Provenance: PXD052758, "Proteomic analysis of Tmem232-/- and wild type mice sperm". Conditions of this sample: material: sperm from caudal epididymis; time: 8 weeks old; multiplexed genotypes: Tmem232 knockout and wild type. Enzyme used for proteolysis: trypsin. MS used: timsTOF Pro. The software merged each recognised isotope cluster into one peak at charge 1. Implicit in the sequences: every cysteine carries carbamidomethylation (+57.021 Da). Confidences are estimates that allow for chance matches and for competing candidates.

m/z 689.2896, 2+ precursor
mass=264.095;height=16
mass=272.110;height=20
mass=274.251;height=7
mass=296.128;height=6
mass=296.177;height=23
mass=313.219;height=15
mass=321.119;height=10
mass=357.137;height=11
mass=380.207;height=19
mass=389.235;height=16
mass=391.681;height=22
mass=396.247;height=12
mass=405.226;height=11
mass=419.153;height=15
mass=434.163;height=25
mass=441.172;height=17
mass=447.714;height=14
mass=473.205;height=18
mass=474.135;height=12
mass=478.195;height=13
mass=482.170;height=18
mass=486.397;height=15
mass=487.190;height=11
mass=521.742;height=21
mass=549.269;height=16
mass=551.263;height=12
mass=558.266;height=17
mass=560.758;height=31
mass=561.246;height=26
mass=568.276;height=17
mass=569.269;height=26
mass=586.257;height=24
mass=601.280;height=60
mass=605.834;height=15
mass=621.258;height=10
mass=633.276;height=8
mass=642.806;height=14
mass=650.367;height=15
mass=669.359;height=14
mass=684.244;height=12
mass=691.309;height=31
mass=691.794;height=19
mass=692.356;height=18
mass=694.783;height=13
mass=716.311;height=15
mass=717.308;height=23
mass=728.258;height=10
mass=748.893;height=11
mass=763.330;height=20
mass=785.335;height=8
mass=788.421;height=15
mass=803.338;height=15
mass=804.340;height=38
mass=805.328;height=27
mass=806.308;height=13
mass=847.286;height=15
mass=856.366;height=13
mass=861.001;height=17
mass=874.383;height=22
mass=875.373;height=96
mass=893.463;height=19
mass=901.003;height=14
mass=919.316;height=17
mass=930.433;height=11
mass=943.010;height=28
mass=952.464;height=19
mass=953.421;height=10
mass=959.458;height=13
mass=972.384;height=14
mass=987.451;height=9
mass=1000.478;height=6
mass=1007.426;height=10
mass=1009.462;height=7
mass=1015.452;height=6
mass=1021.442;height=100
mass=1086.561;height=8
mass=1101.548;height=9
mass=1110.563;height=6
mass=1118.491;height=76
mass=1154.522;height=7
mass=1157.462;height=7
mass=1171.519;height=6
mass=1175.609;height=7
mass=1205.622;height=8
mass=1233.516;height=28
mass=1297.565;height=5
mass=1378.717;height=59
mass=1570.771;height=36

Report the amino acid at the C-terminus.
Lysine, symbol K.

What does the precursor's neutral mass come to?
From (m/z − 1.00728) × 2 we get 1376.565 Da.

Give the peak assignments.
y4 601.280, y5 +D 716.311, y6 +S 803.338, y7 +A 874.383, y8 +F 1021.442, y9 +P 1118.491, y10 +D 1233.516, b4 357.137, y6-H2O 785.335, y7-H2O 856.366, b9-H2O 919.316

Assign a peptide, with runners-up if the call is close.
GSDPFASDCFFK
Chance of being right: 99%
Also possible: none close

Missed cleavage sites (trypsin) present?
No, none.

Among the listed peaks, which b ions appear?
b4.